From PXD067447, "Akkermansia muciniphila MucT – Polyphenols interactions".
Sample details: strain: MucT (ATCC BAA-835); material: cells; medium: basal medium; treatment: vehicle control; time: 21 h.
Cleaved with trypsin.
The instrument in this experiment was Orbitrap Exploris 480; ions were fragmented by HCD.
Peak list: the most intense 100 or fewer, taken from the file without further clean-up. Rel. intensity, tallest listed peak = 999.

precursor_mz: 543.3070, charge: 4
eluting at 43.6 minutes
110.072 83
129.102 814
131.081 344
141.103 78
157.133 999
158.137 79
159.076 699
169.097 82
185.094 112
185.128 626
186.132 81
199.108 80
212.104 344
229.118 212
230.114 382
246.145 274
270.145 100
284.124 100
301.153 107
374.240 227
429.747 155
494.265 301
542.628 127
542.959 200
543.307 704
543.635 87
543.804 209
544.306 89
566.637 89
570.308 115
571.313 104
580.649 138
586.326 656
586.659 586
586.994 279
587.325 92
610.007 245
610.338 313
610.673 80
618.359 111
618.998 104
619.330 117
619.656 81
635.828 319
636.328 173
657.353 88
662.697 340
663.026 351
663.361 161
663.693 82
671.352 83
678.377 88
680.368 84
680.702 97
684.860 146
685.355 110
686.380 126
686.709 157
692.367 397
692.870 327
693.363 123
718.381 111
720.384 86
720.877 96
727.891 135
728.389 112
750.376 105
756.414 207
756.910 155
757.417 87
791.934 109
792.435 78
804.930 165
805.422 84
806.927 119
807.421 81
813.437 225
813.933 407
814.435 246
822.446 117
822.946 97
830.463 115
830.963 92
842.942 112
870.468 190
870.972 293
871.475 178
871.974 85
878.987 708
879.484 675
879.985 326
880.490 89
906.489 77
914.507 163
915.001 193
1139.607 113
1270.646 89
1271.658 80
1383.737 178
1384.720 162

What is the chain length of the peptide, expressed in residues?
The peptide is 20 residues long.

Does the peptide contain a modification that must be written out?
No, none to report.

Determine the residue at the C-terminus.
L/I = leucine or isoleucine.

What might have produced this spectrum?
LASAAPADKLRETLDMLKNI [0.90]

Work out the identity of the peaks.
157.133 → a2
158.137 → a2 isotope
185.128 → b2
186.132 → b2 isotope
212.104 → internal ASA-H2O
229.118 → y2-NH3
230.114 → internal ASA
246.145 → y2
284.124 → internal PAD
301.153 → internal ASAA
374.240 → y3
543.307 → prec++++
586.326 → y15+++
586.659 → y15+++ isotope
586.994 → y15+++ 2nd isotope
587.325 → y15+++ 3rd isotope
610.007 → y16+++
610.338 → y16+++ isotope
610.673 → y16+++ 2nd isotope
618.359 → y5
662.697 → y18+++
663.026 → y18+++ isotope
663.361 → y18+++ 2nd isotope
663.693 → y18+++ 3rd isotope
680.368 → b19+++
680.702 → b19+++ isotope
686.380 → y19+++
686.709 → y19+++ isotope
830.463 → y14++
830.963 → y14++ isotope
870.468 → y15-NH3++
870.972 → y15-NH3++ isotope
871.475 → y15-NH3++ 2nd isotope
871.974 → y15-NH3++ 3rd isotope
878.987 → y15++
879.484 → y15++ isotope
879.985 → y15++ 2nd isotope
880.490 → y15++ 3rd isotope
914.507 → y16++
915.001 → y16++ isotope

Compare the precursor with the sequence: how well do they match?
Calculation gives m/z 543.3030, hence an error of +7.4 ppm.

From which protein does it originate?
Transcription-repair-coupling factor (mfd, A0AAX0WQL0), residues 1039 to 1058.

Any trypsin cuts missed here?
It contains 3, located after K9, R11 and K18.